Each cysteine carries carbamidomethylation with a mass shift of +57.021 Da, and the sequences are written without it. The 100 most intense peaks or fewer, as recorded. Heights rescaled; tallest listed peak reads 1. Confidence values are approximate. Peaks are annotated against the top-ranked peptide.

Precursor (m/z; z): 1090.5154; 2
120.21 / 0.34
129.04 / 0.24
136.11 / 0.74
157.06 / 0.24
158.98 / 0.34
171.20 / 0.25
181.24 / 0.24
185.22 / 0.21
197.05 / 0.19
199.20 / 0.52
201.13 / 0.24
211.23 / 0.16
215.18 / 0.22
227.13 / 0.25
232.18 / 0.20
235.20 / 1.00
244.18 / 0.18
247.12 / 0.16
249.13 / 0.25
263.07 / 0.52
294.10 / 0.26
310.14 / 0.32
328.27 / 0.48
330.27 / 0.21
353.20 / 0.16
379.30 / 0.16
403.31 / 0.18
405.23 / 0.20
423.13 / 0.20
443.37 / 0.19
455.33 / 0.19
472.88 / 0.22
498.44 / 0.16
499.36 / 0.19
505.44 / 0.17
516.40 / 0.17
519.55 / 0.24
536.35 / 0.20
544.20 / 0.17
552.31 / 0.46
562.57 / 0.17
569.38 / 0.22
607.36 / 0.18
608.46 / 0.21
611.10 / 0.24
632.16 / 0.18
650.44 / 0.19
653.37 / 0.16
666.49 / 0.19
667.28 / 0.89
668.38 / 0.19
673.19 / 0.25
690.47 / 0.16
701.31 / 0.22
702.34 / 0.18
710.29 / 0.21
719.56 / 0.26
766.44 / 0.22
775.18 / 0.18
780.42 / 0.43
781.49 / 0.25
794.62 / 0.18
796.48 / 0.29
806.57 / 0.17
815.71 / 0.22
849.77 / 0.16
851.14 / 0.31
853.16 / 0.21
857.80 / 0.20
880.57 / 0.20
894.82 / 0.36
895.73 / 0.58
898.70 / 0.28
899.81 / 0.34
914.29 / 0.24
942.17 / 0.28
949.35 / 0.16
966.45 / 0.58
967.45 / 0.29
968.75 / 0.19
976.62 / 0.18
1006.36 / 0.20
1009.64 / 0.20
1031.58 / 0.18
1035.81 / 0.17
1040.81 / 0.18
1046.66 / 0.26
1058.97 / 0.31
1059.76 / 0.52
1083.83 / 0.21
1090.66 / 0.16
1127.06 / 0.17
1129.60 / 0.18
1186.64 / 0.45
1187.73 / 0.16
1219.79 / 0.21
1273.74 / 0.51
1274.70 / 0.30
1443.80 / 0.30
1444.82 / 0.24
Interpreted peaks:
ion	m/z
y2 +FK	294.10
y3 +E	423.13
y4 +E	552.31
y5 +D	667.28
y6 +I	780.42
y7 +W	966.45
y8 +Y	1129.60
y9 +G	1186.64
y10 +S	1273.74
y12 +GL	1443.80
y15^2+ +PTF	894.82
b2 +VY	263.07
y3-H2O	405.23
a2	235.20
a7	766.44
imm. F	120.21
imm. Y	136.11
imm. W	158.98
y5 M+1	668.38
y6 M+1	781.49
y7 M+1	967.45
y9 M+1	1187.73
y10 M+1	1274.70
y12 M+1	1444.82
ID: VYEPTFGLSGYWIDEEFK
Certainty: 99%
Chemical formula: C105H142N20O31
Precursor mass error: +0.6 ppm
Bond coverage: 12 of 17
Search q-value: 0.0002
Protein match: Flagellar biosynthesis protein FlhA (flhA, P57335)
Location: 457-474

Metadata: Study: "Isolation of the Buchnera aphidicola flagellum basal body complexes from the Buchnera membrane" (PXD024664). Material from Buchnera aphidicola str. APS (Acyrthosiphon pisum) was analysed. Tests a procedure to isolate flagellum basal body complexes from the membrane of the aphid endosymbiont Buchnera aphidicola. Samples were taken at five successive purification steps (lysate, pH 10, first spin, third spin, final pellet) and analysed by proteomics to follow the enrichment of flagellum-related proteins. Recorded for this sample: strain: APS (symbiont of Acyrthosiphon pisum); material: Buchnera cells isolated from pea aphids; host: Acyrthosiphon pisum line LSR1, 4th instar. Digestion of the proteins employed trypsin. Analysis was carried out on Orbitrap Fusion. MS2 resolution: low (0.5 m/z tolerance).